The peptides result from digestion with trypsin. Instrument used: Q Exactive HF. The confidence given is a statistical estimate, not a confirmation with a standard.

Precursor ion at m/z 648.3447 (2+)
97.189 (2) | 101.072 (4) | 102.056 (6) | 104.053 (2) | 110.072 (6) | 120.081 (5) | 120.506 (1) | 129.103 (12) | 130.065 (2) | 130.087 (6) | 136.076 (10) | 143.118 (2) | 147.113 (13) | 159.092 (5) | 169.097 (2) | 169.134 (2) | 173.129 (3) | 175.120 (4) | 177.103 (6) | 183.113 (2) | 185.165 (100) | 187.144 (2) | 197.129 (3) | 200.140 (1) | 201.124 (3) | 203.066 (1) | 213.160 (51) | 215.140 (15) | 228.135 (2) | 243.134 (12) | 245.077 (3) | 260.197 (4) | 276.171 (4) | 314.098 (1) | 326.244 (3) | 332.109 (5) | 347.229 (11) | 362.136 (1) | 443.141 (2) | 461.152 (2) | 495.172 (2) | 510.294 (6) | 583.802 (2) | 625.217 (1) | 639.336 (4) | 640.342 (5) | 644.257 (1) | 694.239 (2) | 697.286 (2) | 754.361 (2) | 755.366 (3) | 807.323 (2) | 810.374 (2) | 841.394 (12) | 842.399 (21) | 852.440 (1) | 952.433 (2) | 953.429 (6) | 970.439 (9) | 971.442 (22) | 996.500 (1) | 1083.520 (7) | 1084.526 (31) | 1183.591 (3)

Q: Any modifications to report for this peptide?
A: No, there is none to report.

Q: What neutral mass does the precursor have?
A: Result 1294.675 Da; calc: (m/z − 1.00728) × 2.

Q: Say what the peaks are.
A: [(102.06, "immonium E"), (129.10, "y1-H2O+"), (130.09, "y1-NH3+"), (136.08, "immonium Y"), (147.11, "y1+"), (173.13, "internal SI-CO"), (183.11, "internal SI-H2O"), (185.17, "a2+"), (201.12, "internal SI"), (203.07, "internal SD"), (213.16, "b2+"), (215.14, "internal IE-CO"), (243.13, "internal IE"), (245.08, "internal DE"), (260.20, "y2+"), (314.10, "internal ESD-H2O"), (326.24, "b3+"), (332.11, "internal ESD"), (347.23, "y3+"), (461.15, "internal ESDE"), (495.17, "internal SDEY"), (510.29, "y4+"), (639.34, "y5+"), (754.36, "y6+"), (841.39, "y7+"), (952.43, "y8-H2O+"), (970.44, "y8+"), (1083.52, "y9+")]

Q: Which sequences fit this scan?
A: LVIESDEYSIK
ID confidence: 0.99

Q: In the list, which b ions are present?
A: b2 and b3.

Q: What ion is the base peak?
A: Ion a2+ is the peak at m/z 185.165: the first 2 residues (LV), charge 1+, minus CO.